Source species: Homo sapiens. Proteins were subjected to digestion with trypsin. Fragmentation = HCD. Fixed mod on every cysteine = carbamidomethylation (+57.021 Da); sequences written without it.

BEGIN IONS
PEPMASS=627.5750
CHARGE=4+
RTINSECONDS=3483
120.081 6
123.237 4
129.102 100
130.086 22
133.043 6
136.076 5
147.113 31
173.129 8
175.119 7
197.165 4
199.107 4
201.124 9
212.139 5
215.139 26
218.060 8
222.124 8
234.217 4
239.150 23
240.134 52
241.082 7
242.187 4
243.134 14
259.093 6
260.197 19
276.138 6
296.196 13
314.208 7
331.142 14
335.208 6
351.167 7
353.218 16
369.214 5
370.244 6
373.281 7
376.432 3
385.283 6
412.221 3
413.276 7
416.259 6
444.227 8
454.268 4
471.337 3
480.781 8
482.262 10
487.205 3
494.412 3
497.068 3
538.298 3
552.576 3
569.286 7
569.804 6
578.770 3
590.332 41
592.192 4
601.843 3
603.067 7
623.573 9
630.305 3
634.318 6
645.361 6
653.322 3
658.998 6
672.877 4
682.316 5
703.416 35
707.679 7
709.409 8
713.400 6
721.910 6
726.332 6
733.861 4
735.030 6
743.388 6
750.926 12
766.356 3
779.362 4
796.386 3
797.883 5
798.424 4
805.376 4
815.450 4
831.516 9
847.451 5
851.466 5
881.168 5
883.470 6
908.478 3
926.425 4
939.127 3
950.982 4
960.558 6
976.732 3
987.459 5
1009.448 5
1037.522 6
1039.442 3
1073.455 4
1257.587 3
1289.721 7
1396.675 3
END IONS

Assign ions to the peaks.
y1 +K: 147.113
y2 +L: 260.197
y3 +L: 373.281
y5 +GC: 590.332
y6 +I: 703.416
y7 +K: 831.516
y7^2+: 416.259
y8 +E: 960.558
y8^2+: 480.781
y10^2+ +LE: 601.843
y11 +S: 1289.721
y11^2+: 645.361
y12^2+ +K: 709.409
y14^2+ +EM[Oxidation]: 847.451
b3 +QKL: 370.244
b17^3+: 658.998
y1-H2O: 129.102
y1-NH3: 130.086
y2-H2O: 242.187
y14-CH4SO^2+: 815.450
b2-H2O: 239.150
b2-NH3: 240.134
b2-H2O^2+: 120.081
b3-NH3: 353.218
b4-NH3: 482.262
b6-NH3: 726.332
b7-H2O: 796.386
b9-NH3: 1073.455
SL-CO internal: 173.129
SL internal: 201.124
LE-CO internal: 215.139
GC internal: 218.060
EE-H2O internal: 241.082
LE internal: 243.134
EE internal: 259.093
M[Oxidation]K internal: 276.138
IGC internal: 331.142
IGCL internal: 444.227
LEED internal: 487.205
imm(C(cam)): 133.043

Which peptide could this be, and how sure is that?
QKLEEDAEM[Oxidation]KSLEEKIGCLLK
Chance of being right: 99%

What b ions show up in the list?
b3 and b17.

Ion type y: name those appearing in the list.
y1, y2, y3, y5, y6, y7, y8, y10, y11, y12 and y14.